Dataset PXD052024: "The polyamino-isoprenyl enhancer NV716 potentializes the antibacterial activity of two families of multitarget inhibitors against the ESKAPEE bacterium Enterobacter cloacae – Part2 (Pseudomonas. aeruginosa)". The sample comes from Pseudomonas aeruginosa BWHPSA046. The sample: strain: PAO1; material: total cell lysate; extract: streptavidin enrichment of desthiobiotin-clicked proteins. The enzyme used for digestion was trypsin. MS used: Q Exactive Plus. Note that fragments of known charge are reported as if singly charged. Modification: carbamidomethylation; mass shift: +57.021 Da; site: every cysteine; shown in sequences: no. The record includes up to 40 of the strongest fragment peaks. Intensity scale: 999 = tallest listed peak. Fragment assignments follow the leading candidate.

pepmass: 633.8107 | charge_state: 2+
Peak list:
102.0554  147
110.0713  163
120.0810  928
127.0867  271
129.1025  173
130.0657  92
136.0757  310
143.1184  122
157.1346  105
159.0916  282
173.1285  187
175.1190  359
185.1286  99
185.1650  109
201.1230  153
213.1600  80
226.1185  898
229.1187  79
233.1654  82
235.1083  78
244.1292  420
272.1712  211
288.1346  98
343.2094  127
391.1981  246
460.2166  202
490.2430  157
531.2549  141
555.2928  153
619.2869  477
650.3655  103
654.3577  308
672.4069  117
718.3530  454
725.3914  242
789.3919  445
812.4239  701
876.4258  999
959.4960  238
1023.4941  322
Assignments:
mz,ion
175.1190,y1
272.1712,y2
343.2094,y3
490.2430,y4
619.2869,y5
718.3530,y6
789.3919,y7
876.4258,y8
1023.4941,y9
244.1292,b2
391.1981,b3
555.2928,y5-CH4SO
654.3577,y6-CH4SO
725.3914,y7-CH4SO
812.4239,y8-CH4SO
959.4960,y9-CH4SO
226.1185,b2-H2O
460.2166,b4-H2O
531.2549,b5-H2O
201.1230,internal VE-CO
229.1187,internal VE
235.1083,internal FS
102.0554,E immonium
120.0810,F immonium
Interpretation: (carb)-SLFSAVEM(ox)APR (prob. 90%)
Mods: carbamylation on the N-terminus and oxidation on M8
Calculated monoisotopic mass: 1265.6074 Da
Error: -0.5 ppm
Intensity explained: 78%
Protein: Aspartate aminotransferase (aspC, P72173)
Residues: 2-12
Neutral mass: 1265.607 Da